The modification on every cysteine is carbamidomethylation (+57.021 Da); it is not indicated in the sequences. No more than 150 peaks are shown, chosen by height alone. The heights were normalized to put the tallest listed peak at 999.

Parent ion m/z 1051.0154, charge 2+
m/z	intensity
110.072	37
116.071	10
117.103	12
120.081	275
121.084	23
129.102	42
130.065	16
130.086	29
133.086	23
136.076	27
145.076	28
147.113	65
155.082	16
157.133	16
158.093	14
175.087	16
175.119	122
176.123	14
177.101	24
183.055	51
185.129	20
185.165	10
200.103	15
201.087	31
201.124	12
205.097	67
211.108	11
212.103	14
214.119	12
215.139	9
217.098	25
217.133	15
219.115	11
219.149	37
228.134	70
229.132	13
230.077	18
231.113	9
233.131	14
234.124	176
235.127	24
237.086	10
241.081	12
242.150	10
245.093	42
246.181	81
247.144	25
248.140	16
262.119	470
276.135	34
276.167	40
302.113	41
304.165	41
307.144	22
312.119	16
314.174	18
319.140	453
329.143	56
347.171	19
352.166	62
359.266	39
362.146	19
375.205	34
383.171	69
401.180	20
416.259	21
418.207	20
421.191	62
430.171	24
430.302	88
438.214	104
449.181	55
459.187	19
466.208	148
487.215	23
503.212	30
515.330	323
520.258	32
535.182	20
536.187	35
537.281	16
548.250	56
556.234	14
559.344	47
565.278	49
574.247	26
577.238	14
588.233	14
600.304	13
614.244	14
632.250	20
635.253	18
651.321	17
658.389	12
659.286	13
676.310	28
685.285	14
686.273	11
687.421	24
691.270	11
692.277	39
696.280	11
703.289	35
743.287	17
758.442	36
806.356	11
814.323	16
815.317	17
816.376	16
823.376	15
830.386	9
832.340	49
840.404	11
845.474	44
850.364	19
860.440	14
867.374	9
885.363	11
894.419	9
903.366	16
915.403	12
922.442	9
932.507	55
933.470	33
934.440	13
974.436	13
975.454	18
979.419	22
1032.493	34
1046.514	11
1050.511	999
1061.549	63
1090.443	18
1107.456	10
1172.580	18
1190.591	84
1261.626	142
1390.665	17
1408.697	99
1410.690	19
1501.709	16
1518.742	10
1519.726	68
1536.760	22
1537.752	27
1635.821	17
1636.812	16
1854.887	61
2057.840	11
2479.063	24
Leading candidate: NFGFVQFAEESSAQEAIVK
Match confidence: 99%
Elemental formula: C95H141N23O31
Calculated mass: 2100.0164 Da
Precursor mass error: -0.1 ppm
Bonds covered: 16 of 18
Measured neutral mass: 2100.016 Da
Stretches of unproven order: N1-F2, A13-Q14
Annotated peaks:
120.081: immonium F
121.084: immonium F 13C
129.102: y1-18
130.086: y1-17
147.113: y1
157.133: internal-AI-28
177.101: internal-FG-28
185.129: internal-AI
200.103: internal-AQ
201.087: internal-AE
205.097: internal-FG
219.115: internal-FA
219.149: internal-FV-28
228.134: internal-VQ
234.124: a2
235.127: a2 13C
245.093: b2-17
246.181: y2
247.144: internal-FV
248.140: internal-QF-28
262.119: b2
276.135: internal-QF
302.113: b3-17
304.165: internal-GFV
314.174: internal-EAI
319.140: b3
329.143: internal-AQE
347.171: internal-QFA
352.166: internal-FGF
359.266: y3
375.205: internal-FVQ
430.302: y4
438.214: a4
449.181: b4-17
466.208: b4
537.281: a5
548.250: b5-17
559.344: y5
565.278: b5
676.310: b6-17
758.442: y7
823.376: b7-17
840.404: b7
845.474: y8
894.419: b8-17
932.507: y9
1061.549: y10
1172.580: y11-18
1190.591: y11
1261.626: y12
1408.697: y13
1518.742: y14-18
1519.726: y14-17
1536.760: y14
1537.752: y14 13C
1635.821: y15
1636.812: y15 13C

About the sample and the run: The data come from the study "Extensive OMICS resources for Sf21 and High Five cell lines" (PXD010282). Species in the dataset: Spodoptera frugiperda and Trichoplusia ni. The sample: strain: Sf21; material: cells; extract: tryptic peptides, high pH reversed-phase prefractionated; method: MaxQuant Andromeda peak list, HCD FTMS. Digestion protease: trypsin. Charge deconvolution was applied to those fragments whose charge was readable.